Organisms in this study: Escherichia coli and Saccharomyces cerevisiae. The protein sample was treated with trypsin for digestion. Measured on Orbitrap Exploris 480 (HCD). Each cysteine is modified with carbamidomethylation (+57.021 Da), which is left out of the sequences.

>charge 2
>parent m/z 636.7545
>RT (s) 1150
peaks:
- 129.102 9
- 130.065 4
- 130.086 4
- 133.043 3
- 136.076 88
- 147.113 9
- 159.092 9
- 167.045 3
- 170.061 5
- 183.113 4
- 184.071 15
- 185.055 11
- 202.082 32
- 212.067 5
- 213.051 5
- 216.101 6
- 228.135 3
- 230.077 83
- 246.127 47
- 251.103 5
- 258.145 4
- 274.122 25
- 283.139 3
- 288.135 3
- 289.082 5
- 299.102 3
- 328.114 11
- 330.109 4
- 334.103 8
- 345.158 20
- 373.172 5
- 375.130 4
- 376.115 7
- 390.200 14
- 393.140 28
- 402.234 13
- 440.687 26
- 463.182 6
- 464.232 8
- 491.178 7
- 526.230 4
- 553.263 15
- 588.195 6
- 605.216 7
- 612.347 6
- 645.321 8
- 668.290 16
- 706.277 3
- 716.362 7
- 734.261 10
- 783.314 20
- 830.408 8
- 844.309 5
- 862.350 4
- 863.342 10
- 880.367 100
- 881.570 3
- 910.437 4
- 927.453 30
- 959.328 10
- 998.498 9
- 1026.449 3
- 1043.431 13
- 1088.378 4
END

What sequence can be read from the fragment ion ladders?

The precursor m/z of 636.7545 at charge 2+ translates to a neutral mass of 1271.494 Da.

Here is the y series, read from the C-terminus and starting from water plus a proton (19.018):
y1 147.113: +128.095 = K
y3 390.200: +243.087 = a mass that would fit D + Q, or E + N, or G + W
y4 553.263: +163.063 = Y
y5 668.290: +115.027 = D
y6 783.314: +115.024 = D
y7 880.367: +97.053 = P
y8 1043.431: +163.064 = Y
Final y -> MH+: 229.07 = a mass that would fit D + N

Stepping through the b ions from the N-terminus, beginning from a proton (1.007):
b2 230.077: +229.070 = a mass that would fit D + N
b3 393.140: +163.063 = Y
b5 605.216: +212.076 = a mass that would fit D + P

Result: (229.070 Da)YPDDY(243.087 Da)K, incomplete where a mass is shown.

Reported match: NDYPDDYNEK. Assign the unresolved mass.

229.070 Da is ND, whose residues add up to 229.070.
243.087 Da is NE, whose residues add up to 243.086.
The whole peptide comes to 1271.494 Da, against 1271.494 measured.

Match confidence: firm, 99%
Interpreted peaks: {"y1": 147.113, "y3": 390.200, "y4": 553.263, "y5": 668.290, "y6": 783.314, "y7": 880.367, "y7²⁺": 440.687, "y8": 1043.431, "b2": 230.077, "b3": 393.140, "b5": 605.216, "y1-H2O": 129.102, "y1-NH3": 130.086, "y2-H2O": 258.145, "y3-NH3": 373.172, "y7-H2O": 862.350, "y7-NH3": 863.342, "b2-H2O": 212.067, "b2-NH3": 213.051, "b3-H2O": 375.130, "b3-NH3": 376.115, "b5-NH3": 588.195, "a2": 202.082, "internal PDD": 328.114, "internal DYPD": 491.178, "internal PDDYNE": 734.261, "Y immonium": 136.076}